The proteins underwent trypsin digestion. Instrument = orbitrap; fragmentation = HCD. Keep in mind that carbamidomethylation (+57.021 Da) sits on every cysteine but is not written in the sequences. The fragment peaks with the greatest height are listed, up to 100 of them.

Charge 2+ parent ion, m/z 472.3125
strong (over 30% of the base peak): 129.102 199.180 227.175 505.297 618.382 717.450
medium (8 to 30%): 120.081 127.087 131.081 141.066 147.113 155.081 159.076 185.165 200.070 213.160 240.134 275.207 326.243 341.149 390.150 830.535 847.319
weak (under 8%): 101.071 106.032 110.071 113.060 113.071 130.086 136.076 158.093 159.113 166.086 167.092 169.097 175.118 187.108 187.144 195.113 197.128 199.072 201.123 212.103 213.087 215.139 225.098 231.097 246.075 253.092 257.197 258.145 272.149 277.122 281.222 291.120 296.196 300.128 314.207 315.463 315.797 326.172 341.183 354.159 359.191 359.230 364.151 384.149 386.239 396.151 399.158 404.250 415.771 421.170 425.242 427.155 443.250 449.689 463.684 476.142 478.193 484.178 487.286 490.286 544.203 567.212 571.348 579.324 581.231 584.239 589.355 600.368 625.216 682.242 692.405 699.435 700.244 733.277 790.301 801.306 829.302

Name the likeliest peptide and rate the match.
LLVITEKK
How sure: 99%

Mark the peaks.
129.10 is y1-H2O, 130.09 is y1-NH3, 147.11 is y1, 185.17 is int(LV-CO), 187.14 is int(IT-CO), 197.13 is int(IT-H2O), 199.18 is a2, 213.09 is int(TE-H2O), 213.16 is int(LV), 215.14 is int(IT), 227.18 is b2, 231.10 is int(TE), 240.13 is int(EK-H2O), 257.20 is y2-H2O, 258.15 is int(EK), 275.21 is y2, 296.20 is int(VIT-H2O), 314.21 is int(VIT), 326.24 is b3, 341.18 is int(TEK-H2O), 359.19 is int(TEK), 359.23 is y6 2+, 386.24 is y3-H2O, 404.25 is y3, 415.77 is y7 2+, 443.25 is int(VITE), 487.29 is y4-H2O, 505.30 is y4, 600.37 is y5-H2O, 618.38 is y5, 699.44 is y6-H2O, 717.45 is y6, 830.54 is y7